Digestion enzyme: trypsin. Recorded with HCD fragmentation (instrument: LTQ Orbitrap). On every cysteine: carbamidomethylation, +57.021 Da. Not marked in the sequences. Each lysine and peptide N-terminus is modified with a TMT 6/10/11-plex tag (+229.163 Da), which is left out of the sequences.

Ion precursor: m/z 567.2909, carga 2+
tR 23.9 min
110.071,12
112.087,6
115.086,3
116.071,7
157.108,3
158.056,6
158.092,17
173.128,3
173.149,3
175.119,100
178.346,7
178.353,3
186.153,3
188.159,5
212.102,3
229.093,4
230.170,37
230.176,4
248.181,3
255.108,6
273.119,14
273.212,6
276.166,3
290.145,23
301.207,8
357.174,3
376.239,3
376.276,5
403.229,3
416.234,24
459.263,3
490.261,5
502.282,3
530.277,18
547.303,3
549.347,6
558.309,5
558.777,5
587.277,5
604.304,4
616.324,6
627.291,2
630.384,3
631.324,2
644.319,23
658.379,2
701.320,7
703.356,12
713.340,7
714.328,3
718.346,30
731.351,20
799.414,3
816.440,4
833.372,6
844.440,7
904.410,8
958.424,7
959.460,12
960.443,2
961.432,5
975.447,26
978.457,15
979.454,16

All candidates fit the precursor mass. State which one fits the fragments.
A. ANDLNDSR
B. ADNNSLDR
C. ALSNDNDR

Candidate B: ADNNSLDR. Counting the matched b and y ions gives 6 for A, 14 for B and 6 for C.

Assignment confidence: 99%
Fragment annotation:
immonium R-NH3	112.087
y1-H2O	157.108
y1-NH3	158.092
y1	175.119
NN internal	229.093
tag ion	230.170
y2-NH3	273.119
a1	273.212
y2	290.145
b1	301.207
y3	403.229
b2	416.234
y4	490.261
a3	502.282
b3	530.277
precursor-NH3²⁺	558.777
y5-NH3	587.277
y5	604.304
a4	616.324
b4-NH3	627.291
b4	644.319
y6-NH3	701.320
a5	703.356
b5-H2O	713.340
b5-NH3	714.328
y6	718.346
b5	731.351
a6	816.440
y7	833.372
b6	844.440
b7	959.460